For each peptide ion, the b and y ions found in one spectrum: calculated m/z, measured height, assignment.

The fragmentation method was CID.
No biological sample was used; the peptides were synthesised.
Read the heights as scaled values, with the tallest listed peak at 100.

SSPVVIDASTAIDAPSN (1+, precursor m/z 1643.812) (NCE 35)
583.34	3	b6
769.41	9	b8
788.38	3	y8
856.44	2	b9
875.41	7	y9
946.45	2	y10
957.49	6	b10
1028.53	11	b11
1141.61	26	b12
1174.56	4	y12
1256.64	29	b13
1273.63	9	y13
1327.67	100	b14
1424.73	2	b15
1469.75	6	y15
1511.76	10	b16

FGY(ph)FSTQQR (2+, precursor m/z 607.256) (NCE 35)
175.12	6	y1
205.10	6	b2
303.18	29	y2
383.70	1	y6^2+
431.24	32	y3
448.13	95	b3
505.21	11	y7^2+
532.28	52	y4
533.72	29	y8^2+
595.20	58	b4
619.32	95	y5
682.23	17	b5
766.38	100	y6
783.27	9	b6
911.33	16	b7
1009.41	39	y7
1039.39	11	b8
1066.44	22	y8

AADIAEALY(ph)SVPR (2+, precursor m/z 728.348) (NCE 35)
258.11	5	b3
272.17	77	y2
371.24	33	y3
442.23	16	b5
443.22	2	y7^2+
458.27	49	y4
507.74	2	y8^2+
543.26	4	y9^2+
571.27	31	b6
599.80	8	y10^2+
642.31	43	b7
657.31	8	y11^2+
692.83	3	y12^2+
701.30	100	y5
755.39	51	b8
814.39	60	y6
885.42	60	y7
998.42	44	b9
1014.47	33	y8
1085.50	61	y9
1184.52	44	b11
1198.59	2	y10
1281.58	5	b12